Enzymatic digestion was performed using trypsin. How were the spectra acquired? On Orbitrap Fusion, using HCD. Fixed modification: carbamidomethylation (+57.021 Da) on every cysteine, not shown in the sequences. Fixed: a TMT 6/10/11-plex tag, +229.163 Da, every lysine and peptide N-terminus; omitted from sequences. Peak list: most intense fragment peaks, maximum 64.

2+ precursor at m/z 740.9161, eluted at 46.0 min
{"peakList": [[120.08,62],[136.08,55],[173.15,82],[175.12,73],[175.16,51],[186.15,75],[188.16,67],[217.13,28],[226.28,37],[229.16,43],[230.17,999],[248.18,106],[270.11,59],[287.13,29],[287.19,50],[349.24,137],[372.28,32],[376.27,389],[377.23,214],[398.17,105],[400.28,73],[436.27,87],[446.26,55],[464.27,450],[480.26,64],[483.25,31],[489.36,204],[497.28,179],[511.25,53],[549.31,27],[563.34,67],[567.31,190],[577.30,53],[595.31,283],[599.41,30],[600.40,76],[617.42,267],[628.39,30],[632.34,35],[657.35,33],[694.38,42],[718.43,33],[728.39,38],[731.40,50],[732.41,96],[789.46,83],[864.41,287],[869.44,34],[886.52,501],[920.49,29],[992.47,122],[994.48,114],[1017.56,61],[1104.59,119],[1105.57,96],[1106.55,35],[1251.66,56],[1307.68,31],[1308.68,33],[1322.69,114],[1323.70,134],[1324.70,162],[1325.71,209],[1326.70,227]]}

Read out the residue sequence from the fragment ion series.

The precursor has m/z 740.9161 and charge 2+, which gives a neutral mass of 1479.818 Da.

y ions: C-terminus first, starting mass water plus a proton (19.018):
y1 376.27: +357.25 = K(+229.16)
y2 489.36: +113.09 = L/I
y3 617.42: +128.06 = Q
y5 789.46: +172.04 = possibly D + G
y6 886.52: +97.06 = P
y7 1017.56: +131.04 = M
y8 1104.59: +87.03 = S
MH+ minus the last y ion: 376.23 = F with the terminal +229.16

b-ion ladder, read starting at the N-terminus, from a single proton (1.007):
b1 377.23: +376.22 = F with the terminal +229.16
b2 464.27: +87.04 = S
b3 595.31: +131.04 = M
b ion 864.41: +269.10 = an unresolved gap
b ion 992.47: +128.06 = Q
What remains between the final b ion and the whole peptide (MH+, less water)? 470.34 = possibly K(+229.16) + L/I

Result: FSMP<gap 172.04>QLK, incomplete where a mass is shown. Mass does not tell L from I, so L stands for either.

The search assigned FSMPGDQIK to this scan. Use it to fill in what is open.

- GD: calculated 172.048, observed 172.04
Peptide mass: 1479.816 Da (calculated).

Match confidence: confident, 99%
Ion assignments: 230.17 tag ion, 886.52 y6, 464.27 b2, 376.27 y1, 864.41 b6, 595.31 b3, 617.42 y3, 377.23 b1, 489.36 y2, 567.31 a3, 349.24 a1, 992.47 b7, 1104.59 y8, 398.17 internal PGDQ, 436.27 a2, 789.46 y5, 120.08 F immonium, 1017.56 y7, 270.11 internal PGD, 446.26 b2-H2O, 577.30 b3-H2O, 511.25 internal PGDQI, 599.41 y3-H2O